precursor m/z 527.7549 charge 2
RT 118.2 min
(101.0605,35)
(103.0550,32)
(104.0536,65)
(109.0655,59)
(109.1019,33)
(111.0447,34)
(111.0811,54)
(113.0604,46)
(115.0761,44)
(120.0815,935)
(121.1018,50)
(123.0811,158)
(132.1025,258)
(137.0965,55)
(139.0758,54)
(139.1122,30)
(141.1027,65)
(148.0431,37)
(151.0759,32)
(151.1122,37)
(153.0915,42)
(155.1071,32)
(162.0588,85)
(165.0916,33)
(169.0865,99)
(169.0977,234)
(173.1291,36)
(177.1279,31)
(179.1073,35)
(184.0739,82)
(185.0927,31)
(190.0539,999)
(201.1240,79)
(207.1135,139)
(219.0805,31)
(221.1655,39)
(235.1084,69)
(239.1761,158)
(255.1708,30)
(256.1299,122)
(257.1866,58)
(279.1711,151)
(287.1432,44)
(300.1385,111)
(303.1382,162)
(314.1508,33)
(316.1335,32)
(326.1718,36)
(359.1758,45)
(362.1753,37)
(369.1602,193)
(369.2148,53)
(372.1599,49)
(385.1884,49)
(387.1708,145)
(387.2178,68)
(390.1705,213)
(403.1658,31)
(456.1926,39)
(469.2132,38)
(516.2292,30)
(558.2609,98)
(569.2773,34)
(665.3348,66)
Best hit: [+42.0106]-M[+15.9949]LSPAMSFL 99%
Elemental formula: C47H75N9O14S2
Theoretical neutral mass: 1053.4875 Da
Explained intensity: 68%
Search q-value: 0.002
From protein: Methylosome subunit pICln (Icln, P97506)
Protein positions: 1-9
Species: Mus musculus
Precursor neutral mass: 1053.495 Da
Order taken from the database: P4-A5, M6-S7
Fragment annotation:
ion	m/z
y1	132.1025
y2	279.1711
y6	665.3348
b1	190.0539
b2	303.1382
b3	390.1705
b5	558.2609
b3-CH4SO	326.1718
b3-H2O	372.1599
b4-H2O	469.2132
a1	162.0588
a3	362.1753
internal-PA-CO	141.1027
internal-PA	169.0977
internal-LS-CO	173.1291
internal-SP	185.0927
internal-LS	201.1240
internal-SF-CO	207.1135
internal-MS	219.0805
internal-SF	235.1084
internal-SPA	256.1299
internal-PAM	300.1385
internal-LSPA	369.2148
internal-SPAM	387.1708
M immonium	104.0536
F immonium	120.0815

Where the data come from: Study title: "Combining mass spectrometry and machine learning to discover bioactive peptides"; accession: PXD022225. Source organism: Mus musculus. Heat-stabilized tissue extracted with 0.5% acetic acid or 6 M urea, 10 kDa MWCO filtration, C8 StageTips, no reduction/alkylation; nano-LC C18 160 min gradient on Q Exactive/QE HF, top6 HCD DDA. The samples were not digested with a protease. Fragmentation technique: HCD.